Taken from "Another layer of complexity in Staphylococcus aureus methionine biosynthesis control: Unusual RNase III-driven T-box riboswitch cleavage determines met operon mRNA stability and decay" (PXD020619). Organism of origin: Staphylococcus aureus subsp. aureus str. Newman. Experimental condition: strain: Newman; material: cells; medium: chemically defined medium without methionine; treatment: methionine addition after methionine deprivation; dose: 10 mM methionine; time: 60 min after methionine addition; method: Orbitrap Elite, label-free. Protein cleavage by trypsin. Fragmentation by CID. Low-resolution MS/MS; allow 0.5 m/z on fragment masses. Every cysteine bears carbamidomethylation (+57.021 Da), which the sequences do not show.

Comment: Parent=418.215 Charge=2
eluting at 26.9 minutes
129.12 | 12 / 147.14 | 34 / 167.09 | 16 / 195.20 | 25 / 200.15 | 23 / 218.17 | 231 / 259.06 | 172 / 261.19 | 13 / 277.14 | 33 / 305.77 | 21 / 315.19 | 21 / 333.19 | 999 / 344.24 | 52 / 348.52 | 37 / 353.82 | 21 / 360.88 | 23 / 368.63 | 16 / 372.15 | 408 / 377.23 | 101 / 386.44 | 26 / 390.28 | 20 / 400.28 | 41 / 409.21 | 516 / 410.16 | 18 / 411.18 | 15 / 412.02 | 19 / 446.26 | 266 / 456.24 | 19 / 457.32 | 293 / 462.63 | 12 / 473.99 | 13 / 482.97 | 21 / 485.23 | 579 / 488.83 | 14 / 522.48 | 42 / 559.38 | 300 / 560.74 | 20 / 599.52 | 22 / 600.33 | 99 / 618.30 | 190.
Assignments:
147.14: y1
200.15: y2-18
218.17: y2
259.06: b2-18
277.14: b2
315.19: y3-18
333.19: y3
353.82: y6^2
372.15: b3-18
390.28: b3
409.21: parent-18^2
446.26: y4
485.23: b4-18
559.38: y5
600.33: b5-18
618.30: b5
Hits:
- EM[Oxidation]LIDAK (confidence 0.99)
Theoretical neutral mass: 834.4157 Da
Matched intensity: 81%
Bond coverage: 6 of 6
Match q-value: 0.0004
Source protein: Fructose-bisphosphate aldolase (fba, P67477)
Organism: Staphylococcus aureus
Neutral mass: 834.415 Da
Residues whose order the peaks leave open: none